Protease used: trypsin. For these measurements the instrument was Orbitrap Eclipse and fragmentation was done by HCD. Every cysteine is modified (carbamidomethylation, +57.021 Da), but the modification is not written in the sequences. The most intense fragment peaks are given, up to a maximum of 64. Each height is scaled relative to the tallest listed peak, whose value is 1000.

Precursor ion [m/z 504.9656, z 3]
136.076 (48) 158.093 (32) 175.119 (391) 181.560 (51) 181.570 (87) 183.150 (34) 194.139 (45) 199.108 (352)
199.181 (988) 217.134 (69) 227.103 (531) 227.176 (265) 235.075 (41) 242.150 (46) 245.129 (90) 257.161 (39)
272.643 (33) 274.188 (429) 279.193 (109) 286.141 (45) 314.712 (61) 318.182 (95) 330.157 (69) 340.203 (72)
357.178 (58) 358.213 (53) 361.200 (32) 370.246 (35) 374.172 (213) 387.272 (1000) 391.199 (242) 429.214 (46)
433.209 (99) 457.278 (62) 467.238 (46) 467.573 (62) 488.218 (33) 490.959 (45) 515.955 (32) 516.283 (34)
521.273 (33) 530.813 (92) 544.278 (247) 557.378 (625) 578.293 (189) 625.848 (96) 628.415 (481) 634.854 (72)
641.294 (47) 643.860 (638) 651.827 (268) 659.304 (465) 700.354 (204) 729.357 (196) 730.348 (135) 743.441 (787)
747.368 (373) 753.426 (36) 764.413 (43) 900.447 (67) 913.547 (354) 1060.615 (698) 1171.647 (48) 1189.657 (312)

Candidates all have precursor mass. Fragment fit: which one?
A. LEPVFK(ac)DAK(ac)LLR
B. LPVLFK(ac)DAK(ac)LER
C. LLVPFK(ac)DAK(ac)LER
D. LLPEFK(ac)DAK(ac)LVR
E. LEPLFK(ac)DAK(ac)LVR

D
Matched b and y ions by option: 1 for A, 1 for B, 3 for C, 16 for D and 13 for E.

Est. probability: 0.90
Peak annotations:
387.27,y(3)
199.18,a(2)
743.44,y(6)
1060.62,y(8)
643.86,y(10)++
557.38,y(4)
227.10,internal-PE
628.42,y(5)
659.30,internal-PEFK(ac)D
274.19,y(2)
175.12,y(1)
913.55,y(7)
199.11,internal-PE-CO
1189.66,y(9)
227.18,b(2)
544.28,internal-PEFK(ac)
374.17,internal-PEF
279.19,y(4)++
433.21,internal-FK(ac)D
318.18,internal-FK(ac)
530.81,y(8)++
634.85,y(10)-H2O++
457.28,y(7)++
314.71,y(5)++
357.18,internal-K(ac)DA
1171.65,y(9)-H2O
242.15,internal-AK(ac)
194.14,y(3)++
286.14,internal-K(ac)D
257.16,y(2)-NH3
753.43,b(6)-NH3
370.25,y(3)-NH3
158.09,y(1)-NH3